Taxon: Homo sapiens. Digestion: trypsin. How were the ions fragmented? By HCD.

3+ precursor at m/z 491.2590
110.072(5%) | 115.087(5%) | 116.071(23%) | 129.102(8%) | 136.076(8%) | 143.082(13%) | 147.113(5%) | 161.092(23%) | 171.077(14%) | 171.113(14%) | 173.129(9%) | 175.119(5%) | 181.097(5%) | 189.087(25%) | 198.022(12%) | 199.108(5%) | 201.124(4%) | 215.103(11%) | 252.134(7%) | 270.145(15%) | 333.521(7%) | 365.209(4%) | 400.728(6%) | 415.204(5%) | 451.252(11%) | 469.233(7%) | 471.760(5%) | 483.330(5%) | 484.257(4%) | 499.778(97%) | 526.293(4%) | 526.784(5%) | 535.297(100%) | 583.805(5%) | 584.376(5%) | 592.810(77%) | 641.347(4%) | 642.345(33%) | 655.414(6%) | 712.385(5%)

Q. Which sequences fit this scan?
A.
1. STVDAPTAAGRGRGR (very likely, 90%)

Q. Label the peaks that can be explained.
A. 175.119: y1, 365.209: y7²⁺, 400.728: y8²⁺, 451.252: y9²⁺, 499.778: y10²⁺, 535.297: y11²⁺, 592.810: y12²⁺, 642.345: y13²⁺, 189.087: b2, 641.347: y6-NH3, 712.385: y7-NH3, 526.293: y11-H2O²⁺, 526.784: y11-NH3²⁺, 583.805: y12-H2O²⁺, 171.077: b2-H2O, 270.145: b3-H2O, 161.092: a2, 115.087: internal AA-CO, 143.082: internal AA

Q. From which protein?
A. T-complex protein 1 subunit eta (CCT7, Q99832), residues 525 to 539.

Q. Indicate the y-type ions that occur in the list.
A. y1, y7, y8, y9, y10, y11, y12 and y13.